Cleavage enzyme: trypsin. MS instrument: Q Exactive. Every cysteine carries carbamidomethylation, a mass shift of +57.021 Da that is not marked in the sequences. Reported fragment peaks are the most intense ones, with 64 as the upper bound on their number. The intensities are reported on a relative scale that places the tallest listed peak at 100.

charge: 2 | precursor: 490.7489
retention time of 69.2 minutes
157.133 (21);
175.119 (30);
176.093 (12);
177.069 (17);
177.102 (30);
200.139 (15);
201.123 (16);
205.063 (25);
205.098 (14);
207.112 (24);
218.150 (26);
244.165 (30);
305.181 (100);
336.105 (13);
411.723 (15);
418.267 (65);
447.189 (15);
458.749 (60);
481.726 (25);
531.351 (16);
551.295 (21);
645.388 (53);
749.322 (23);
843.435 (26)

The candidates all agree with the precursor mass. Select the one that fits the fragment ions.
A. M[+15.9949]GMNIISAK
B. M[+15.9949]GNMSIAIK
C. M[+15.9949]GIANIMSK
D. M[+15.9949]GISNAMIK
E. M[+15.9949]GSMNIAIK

Which one? A, M[+15.9949]GMNIISAK. Count the b and y ions that match: 7 for A, 2 for B, 1 for C, 1 for D and 1 for E.

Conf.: 0.90
Next best: MGM[+15.9949]NIISAK, probability 0.10
Peak annotations (best match): 177.07 = a2, 200.14 = y2-H2O, 201.12 = y2-NH3, 205.06 = b2, 218.15 = y2, 305.18 = y3, 336.11 = b3, 418.27 = y4, 458.75 = prec-CH4SO++, 531.35 = y5, 645.39 = y6